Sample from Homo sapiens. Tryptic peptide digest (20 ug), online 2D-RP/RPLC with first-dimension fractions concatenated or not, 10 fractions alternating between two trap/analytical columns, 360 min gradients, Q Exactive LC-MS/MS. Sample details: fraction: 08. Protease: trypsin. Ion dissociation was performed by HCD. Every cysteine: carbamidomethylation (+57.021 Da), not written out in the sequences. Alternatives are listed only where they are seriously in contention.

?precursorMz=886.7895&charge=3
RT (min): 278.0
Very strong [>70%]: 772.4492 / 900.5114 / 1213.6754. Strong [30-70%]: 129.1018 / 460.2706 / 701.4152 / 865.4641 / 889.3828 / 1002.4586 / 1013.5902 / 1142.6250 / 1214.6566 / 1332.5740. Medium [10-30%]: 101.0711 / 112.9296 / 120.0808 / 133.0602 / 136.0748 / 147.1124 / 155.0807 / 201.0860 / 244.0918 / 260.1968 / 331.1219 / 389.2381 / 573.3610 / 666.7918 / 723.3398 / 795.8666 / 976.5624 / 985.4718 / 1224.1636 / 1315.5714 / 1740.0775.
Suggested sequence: [Carbamyl]-KLEGDSTDLSDQIAELQAQIAELK
Chance of being right: 0.99
Modifications: carbamylation on the N-terminus
Chemical formula: C112H188N30O44
Calculated monoisotopic mass: 2657.3396 Da
Mass error: +2.7 ppm
Matched intensity: 77%
Bonds covered: 14 of 23
Source protein: Myosin-9 (MYH9, P35579)
Location: 1052-1075
Organism: Homo sapiens
Precursor neutral mass: 2657.347 Da
Order not fixed by the main ion series: K1-D8, S10-Q12
Peak assignments: 101.0711 [imm Q] | 129.1018 [y1-H2O+] | 147.1124 [y1+] | 201.0860 [int. AE] | 244.0918 [int. DQ] | 260.1968 [y2+] | 331.1219 [int. SDQ] | 389.2381 [y3+] | 460.2706 [y4+] | 573.3610 [y5+] | 666.7918 [b12++] | 701.4152 [y6+] | 723.3398 [b13++] | 772.4492 [y7+] | 889.3828 [b8+] | 900.5114 [y8+] | 1002.4586 [b9+] | 1013.5902 [y9+] | 1142.6250 [y10+] | 1213.6754 [y11+] | 1315.5714 [b12-NH3+] | 1332.5740 [b12+]